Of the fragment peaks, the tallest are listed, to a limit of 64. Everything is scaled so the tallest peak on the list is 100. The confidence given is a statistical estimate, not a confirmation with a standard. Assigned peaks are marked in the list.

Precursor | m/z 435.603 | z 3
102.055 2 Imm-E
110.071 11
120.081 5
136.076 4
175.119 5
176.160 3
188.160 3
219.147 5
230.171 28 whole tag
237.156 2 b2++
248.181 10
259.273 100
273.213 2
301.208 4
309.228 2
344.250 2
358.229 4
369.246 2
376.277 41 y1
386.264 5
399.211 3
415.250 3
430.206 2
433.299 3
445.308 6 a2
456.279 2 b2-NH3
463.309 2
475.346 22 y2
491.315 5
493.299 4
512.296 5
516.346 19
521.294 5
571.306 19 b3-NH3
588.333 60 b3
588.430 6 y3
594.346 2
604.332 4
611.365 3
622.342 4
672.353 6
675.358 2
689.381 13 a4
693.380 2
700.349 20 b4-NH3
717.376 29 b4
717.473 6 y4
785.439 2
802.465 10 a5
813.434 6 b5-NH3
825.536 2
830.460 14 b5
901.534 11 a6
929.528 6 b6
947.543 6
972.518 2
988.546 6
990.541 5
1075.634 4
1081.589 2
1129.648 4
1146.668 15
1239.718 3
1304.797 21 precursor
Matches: {"(+229.16)-RSDELVK(+229.16)": "99%"}
Calculated mass: 1303.7865 Da; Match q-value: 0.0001; Precursor neutral mass: 1303.787 Da

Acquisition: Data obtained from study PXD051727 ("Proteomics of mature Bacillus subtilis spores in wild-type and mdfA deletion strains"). The sample material stems from Bacillus subtilis PY79. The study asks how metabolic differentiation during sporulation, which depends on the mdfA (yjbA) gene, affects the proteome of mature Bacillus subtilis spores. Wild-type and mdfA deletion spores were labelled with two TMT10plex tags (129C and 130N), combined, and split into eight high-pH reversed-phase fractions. The enzyme used for digestion was trypsin. Instrument | Orbitrap Fusion.